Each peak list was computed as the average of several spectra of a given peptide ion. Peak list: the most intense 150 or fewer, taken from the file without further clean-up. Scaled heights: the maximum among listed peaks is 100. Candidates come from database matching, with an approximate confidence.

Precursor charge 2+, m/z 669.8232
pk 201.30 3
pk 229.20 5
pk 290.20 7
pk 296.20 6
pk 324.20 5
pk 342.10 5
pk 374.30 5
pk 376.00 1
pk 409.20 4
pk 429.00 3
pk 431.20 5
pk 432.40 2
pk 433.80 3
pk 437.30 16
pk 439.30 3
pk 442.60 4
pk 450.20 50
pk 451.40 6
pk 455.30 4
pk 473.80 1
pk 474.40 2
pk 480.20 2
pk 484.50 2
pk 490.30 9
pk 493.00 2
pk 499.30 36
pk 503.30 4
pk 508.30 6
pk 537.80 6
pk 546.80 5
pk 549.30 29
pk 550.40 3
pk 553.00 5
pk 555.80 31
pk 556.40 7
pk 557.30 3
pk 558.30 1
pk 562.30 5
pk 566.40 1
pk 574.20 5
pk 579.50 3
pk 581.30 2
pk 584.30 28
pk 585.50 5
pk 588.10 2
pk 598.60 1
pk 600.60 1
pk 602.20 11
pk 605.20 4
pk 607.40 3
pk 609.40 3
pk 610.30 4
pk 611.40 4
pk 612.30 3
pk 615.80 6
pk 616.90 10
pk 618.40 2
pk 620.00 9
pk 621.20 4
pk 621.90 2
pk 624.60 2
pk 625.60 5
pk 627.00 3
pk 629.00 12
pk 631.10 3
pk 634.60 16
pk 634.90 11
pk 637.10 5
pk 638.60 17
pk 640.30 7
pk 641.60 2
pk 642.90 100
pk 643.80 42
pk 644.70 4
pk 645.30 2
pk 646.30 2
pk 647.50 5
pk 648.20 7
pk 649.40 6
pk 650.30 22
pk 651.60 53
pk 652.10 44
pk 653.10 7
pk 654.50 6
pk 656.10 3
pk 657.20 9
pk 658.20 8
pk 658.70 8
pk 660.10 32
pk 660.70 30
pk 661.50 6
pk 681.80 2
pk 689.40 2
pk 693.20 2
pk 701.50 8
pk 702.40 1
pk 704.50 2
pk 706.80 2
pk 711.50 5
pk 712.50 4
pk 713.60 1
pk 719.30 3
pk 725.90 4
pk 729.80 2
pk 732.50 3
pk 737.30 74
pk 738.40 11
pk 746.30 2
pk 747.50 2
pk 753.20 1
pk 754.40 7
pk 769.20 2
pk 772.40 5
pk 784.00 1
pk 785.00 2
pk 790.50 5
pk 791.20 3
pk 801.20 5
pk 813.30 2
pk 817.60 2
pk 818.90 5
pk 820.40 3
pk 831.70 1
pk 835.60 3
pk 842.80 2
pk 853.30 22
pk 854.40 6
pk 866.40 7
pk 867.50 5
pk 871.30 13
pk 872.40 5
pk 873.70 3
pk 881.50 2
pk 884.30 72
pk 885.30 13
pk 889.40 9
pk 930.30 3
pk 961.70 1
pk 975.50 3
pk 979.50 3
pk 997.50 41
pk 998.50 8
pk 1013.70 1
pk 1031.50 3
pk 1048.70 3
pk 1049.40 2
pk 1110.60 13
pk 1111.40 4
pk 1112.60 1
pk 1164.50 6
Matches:
1. EVIIM[+15.9949]STVC[+57.0215]DR (secure, 99%)
Mods: oxidation on M5 and carbamidomethylation on C9 | Formula: C54H95N15O20S2 | Theoretical neutral mass: 1337.6319 Da | Explained intensity: 43% | Order not fixed by the main ion series: E1-V2
Assignments:
  229.20 b2
  290.20 y2
  324.20 b3-H2O
  437.30 b4-H2O
  450.20 y3
  451.40 y3 iso1
  455.30 b4
  490.30 y8-H2O++
  499.30 y8++
  549.30 y4
  550.40 y4 iso1
  555.80 y9++
  584.30 b5-H2O
  602.20 b5
  650.30 y5
  660.70 p-H2O++
  689.40 b6
  719.30 y6-H2O
  737.30 y6
  738.40 y6 iso1
  772.40 b7-H2O
  790.50 b7
  866.40 y7-H2O
  884.30 y7
  885.30 y7 iso1
  889.40 b8
  997.50 y8
  998.50 y8 iso1
  1031.50 b9-H2O
  1110.60 y9
  1111.40 y9 iso1
  1164.50 b10

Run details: The sample was taken from Schizosaccharomyces pombe. For these spectra the fragmentation method was CID. Fragment m/z values are accurate only to about 0.5.